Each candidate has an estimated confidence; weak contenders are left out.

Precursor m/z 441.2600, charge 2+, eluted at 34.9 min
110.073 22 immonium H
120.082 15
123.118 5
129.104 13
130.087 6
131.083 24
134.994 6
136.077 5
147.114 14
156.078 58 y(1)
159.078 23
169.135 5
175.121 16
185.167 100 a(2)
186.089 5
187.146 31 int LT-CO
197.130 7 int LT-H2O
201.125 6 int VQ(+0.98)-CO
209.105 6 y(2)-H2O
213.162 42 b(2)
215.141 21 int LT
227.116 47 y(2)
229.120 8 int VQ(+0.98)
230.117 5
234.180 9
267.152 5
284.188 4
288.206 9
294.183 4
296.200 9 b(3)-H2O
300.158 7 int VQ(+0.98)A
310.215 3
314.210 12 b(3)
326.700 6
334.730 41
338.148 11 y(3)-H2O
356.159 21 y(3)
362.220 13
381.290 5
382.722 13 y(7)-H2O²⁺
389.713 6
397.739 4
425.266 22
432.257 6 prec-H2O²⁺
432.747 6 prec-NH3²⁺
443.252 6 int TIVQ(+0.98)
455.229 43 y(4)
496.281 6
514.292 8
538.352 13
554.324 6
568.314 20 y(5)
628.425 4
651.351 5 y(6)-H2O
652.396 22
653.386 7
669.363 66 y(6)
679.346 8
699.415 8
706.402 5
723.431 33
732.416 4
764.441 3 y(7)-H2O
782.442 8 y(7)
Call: VLTIVQ(+0.98)AH
Confidence in the match: very high, 99%
Mods: deamidation on Q6
Molecular formula: C40H68N10O12
Error: +4.1 ppm
Matched intensity: 60%
Bonds covered: 7 of 7
Taxon: Homo sapiens
Measured neutral mass: 880.505 Da
Order taken from the database: none

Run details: The sample analysed here came from Homo sapiens. The method of fragmentation was HCD.